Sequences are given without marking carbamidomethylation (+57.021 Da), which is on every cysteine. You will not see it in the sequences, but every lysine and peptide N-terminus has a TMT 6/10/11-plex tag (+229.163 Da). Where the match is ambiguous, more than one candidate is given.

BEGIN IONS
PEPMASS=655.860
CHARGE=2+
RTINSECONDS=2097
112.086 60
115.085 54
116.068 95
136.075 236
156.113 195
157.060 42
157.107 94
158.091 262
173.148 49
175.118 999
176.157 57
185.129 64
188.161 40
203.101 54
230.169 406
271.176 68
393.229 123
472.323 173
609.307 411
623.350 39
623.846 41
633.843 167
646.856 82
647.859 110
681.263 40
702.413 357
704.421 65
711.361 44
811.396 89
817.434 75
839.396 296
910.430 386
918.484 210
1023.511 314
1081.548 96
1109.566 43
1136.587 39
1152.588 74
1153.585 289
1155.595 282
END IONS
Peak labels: 175.118 y1 +R | 472.323 y4 +ALL | 702.413 y6 +TE | 817.434 y7 +D | 918.484 y8 +T | 393.229 b1 +Y | 609.307 b3 +TD | 839.396 b5 +TE | 910.430 b6 +A | 1023.511 b7 +L | 1136.587 b8 +L | 157.107 y1-H2O | 158.091 y1-NH3 | 271.176 y2-NH3 | 811.396 a5 | 646.856 prec-H2O²⁺ | 185.129 internal AL | 112.086 immonium R-NH3 | 136.075 immonium Y | 230.169 cleaved tag
Peptide call: YTDTEALLR
How sure: 0.99
PTMs: only the fixed ones
Calculated mass: 1309.7081 Da
Bond coverage: 7 of 8
Protein match: Uncharacterized protein (HaLaN_04803, A0A699YK20)
Residues: 298-306
Precursor neutral mass: 1309.705 Da
Order taken from the database: T4-E5

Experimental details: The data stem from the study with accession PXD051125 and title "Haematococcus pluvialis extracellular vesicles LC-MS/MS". Conditions of this sample: organism: Haematococcus pluvialis; material: extracellular vesicles from culture medium; treatment: high light (350 µmol/m2/s) and sodium acetate (45 mM) stress; extract: exosome protein extraction kit, tryptic peptides; method: TMT labelling, HPLC fractionation, LC-MS/MS. Peptides were generated by digestion with trypsin.